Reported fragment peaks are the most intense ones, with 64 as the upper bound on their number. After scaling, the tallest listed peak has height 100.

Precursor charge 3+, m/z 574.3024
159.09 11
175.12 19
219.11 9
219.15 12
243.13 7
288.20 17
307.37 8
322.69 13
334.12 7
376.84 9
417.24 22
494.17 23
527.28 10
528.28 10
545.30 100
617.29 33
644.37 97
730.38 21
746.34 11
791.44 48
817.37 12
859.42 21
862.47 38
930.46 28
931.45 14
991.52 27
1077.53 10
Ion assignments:
m/z 175.12: y1 +R
m/z 288.20: y2 +L
m/z 417.24: y3 +E
m/z 545.30: y4 +Q
m/z 644.37: y5 +V
m/z 322.69: y5++
m/z 791.44: y6 +F
m/z 862.47: y7 +A
m/z 991.52: y8 +E
m/z 617.29: b5
m/z 730.38: b6 +I
m/z 859.42: b7 +E
m/z 930.46: b8 +A
m/z 1077.53: b9 +F
m/z 528.28: y4-NH3
m/z 219.11: internal AF
m/z 243.13: internal IE
Rank 1: MKEDIIEAFVQELR 0.99
PTMs: none
Calculated monoisotopic mass: 1719.8866 Da
Precursor error: -0.7 ppm
Intensity explained: 81%
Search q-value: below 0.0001
Neutral mass: 1719.885 Da

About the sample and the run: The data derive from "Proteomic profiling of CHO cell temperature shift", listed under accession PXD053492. The biological material was derived from Cricetulus griseus. The sample: strain: CHO-K1 (monoclonal antibody producing); material: cells; medium: SFM-II; treatment: temperature shift to 31 °C. Digestion of the proteins employed trypsin. These are HCD spectra acquired on Orbitrap Eclipse.